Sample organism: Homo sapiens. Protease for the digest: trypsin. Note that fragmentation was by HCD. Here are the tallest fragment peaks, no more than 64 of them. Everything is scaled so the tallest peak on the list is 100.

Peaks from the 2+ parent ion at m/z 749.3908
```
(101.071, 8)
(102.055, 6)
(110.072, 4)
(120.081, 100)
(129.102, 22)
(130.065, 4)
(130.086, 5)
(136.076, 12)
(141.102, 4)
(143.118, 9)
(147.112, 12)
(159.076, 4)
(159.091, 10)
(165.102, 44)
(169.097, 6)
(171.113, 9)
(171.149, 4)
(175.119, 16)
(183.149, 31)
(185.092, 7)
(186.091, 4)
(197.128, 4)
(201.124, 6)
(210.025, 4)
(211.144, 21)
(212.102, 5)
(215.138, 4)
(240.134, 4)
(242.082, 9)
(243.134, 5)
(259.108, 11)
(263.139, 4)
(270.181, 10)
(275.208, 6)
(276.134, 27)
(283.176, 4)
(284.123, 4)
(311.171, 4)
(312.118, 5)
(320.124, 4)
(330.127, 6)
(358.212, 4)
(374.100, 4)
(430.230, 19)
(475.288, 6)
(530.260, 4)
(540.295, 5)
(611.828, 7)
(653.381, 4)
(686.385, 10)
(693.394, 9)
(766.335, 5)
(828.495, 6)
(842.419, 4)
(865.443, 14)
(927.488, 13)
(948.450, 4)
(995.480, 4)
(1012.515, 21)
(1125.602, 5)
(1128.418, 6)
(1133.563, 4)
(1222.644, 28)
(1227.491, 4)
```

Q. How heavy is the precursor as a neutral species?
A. 1496.767 Da, where the mass equals 2 times (m/z − 1.00728).

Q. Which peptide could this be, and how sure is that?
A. FQPLFGDFAAEKK
ID confidence: 99%

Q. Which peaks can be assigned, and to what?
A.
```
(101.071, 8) Imm-Q
(102.055, 6) Imm-E
(110.072, 4) none
(120.081, 100) Imm-F
(129.102, 22) y1-H2O
(130.065, 4) none
(130.086, 5) y1-NH3
(136.076, 12) none
(141.102, 4) none
(143.118, 9) none
(147.112, 12) y1
(159.076, 4) none
(159.091, 10) none
(165.102, 44) none
(169.097, 6) none
(171.113, 9) none
(171.149, 4) none
(175.119, 16) none
(183.149, 31) none
(185.092, 7) none
(186.091, 4) none
(197.128, 4) none
(201.124, 6) none
(210.025, 4) none
(211.144, 21) none
(212.102, 5) none
(215.138, 4) none
(240.134, 4) none
(242.082, 9) none
(243.134, 5) none
(259.108, 11) b2-NH3
(263.139, 4) none
(270.181, 10) none
(275.208, 6) y2
(276.134, 27) b2
(283.176, 4) none
(284.123, 4) none
(311.171, 4) none
(312.118, 5) none
(320.124, 4) int FGD
(330.127, 6) none
(358.212, 4) int PLF
(374.100, 4) none
(430.230, 19) none
(475.288, 6) y4
(530.260, 4) int PLFGD
(540.295, 5) none
(611.828, 7) y11^2
(653.381, 4) none
(686.385, 10) none
(693.394, 9) y6
(766.335, 5) none
(828.495, 6) none
(842.419, 4) none
(865.443, 14) y8
(927.488, 13) none
(948.450, 4) none
(995.480, 4) y9-NH3
(1012.515, 21) y9
(1125.602, 5) y10
(1128.418, 6) none
(1133.563, 4) none
(1222.644, 28) y11
(1227.491, 4) none
```

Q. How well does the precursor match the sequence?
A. A theoretical m/z of 749.3905 puts the error at +0.5 ppm.

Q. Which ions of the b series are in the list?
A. b2.

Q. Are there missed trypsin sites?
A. Yes; the enzyme missed 1, after K12.

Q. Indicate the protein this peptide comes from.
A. Ribosome biogenesis regulatory protein homolog (RRS1, Q15050), residues 254 to 266.